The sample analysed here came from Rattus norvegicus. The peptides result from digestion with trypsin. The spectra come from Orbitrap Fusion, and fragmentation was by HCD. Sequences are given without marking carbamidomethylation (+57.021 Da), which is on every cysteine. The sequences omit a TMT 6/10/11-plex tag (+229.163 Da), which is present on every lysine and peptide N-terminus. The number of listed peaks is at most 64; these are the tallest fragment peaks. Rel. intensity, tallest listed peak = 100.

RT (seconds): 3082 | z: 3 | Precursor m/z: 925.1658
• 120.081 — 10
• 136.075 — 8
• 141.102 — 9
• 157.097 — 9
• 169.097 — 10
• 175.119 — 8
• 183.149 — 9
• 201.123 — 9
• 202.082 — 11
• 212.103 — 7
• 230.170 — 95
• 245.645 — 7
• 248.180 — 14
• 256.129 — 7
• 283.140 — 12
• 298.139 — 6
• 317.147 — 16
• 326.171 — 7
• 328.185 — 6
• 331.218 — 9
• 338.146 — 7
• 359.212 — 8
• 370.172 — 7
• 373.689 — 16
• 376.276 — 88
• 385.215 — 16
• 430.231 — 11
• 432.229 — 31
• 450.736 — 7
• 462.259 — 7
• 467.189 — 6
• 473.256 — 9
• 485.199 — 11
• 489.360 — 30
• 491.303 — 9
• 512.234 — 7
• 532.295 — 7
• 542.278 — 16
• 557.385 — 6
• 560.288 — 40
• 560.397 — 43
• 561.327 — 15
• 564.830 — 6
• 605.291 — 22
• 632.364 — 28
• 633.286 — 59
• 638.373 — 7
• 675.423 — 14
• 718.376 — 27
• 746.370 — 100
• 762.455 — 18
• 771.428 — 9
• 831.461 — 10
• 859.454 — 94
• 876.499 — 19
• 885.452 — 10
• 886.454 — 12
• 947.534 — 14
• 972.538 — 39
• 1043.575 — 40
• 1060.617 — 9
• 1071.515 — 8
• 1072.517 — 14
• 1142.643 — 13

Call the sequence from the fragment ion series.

A neutral mass of 2772.476 Da follows from the precursor at m/z 925.1658 with charge 3+.

The y-ion series, read from the C-terminus, with a start of 19.018 (water plus a proton):
y1 376.276: +357.258 = K(+229.16)
y2 489.360: +113.084 = L/I
y3 560.397: +71.037 = A
y4 675.423: +115.026 = D
y5 762.455: +87.032 = S
y6 876.499: +114.044 = N
y7 947.534: +71.035 = A
y8 1060.617: +113.083 = L/I
Interval from the last y ion to the full peptide (MH+): 1712.87 = a stretch that the mass alone does not identify

Here is the b series, read from the N-terminus and starting from a proton (1.007):
b1 359.212: +358.205 = E with the terminal +229.16
b2 473.256: +114.044 = N
b3 633.286: +160.030 = C(+57.02)
b4 746.370: +113.084 = L/I
b5 859.454: +113.084 = L/I
b6 972.538: +113.084 = L/I
b7 1043.575: +71.037 = A
b8 1142.643: +99.068 = V

b 1142.643 plus y 1060.617 differs from the neutral mass plus two protons by 571.23 = a stretch that the mass alone does not identify

Sequence with mass gaps: ENCLLLAV<gap 571.23>LANSDALK. L is written for L/I.

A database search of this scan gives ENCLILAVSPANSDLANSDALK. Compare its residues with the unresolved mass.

- SPANSD: calculated 571.224, observed 571.23
The peptide's calculated mass is 2772.473 Da.

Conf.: 99%
Marked peaks: 141.102 is internal PA-CO, 169.097 is internal PA, 202.082 is internal NS, 230.170 is cleaved tag, 256.129 is internal SPA, 283.140 is internal PAN, 331.218 is a1, 359.212 is b1, 370.172 is internal SPAN, 376.276 is y1, 473.256 is b2, 485.199 is internal PANSD, 489.360 is y2, 560.397 is y3, 605.291 is a3, 633.286 is b3, 675.423 is y4, 718.376 is a4, 746.370 is b4, 762.455 is y5, 831.461 is a5, 859.454 is b5, 876.499 is y6, 947.534 is y7, 972.538 is b6, 1043.575 is b7, 1060.617 is y8, 1142.643 is b8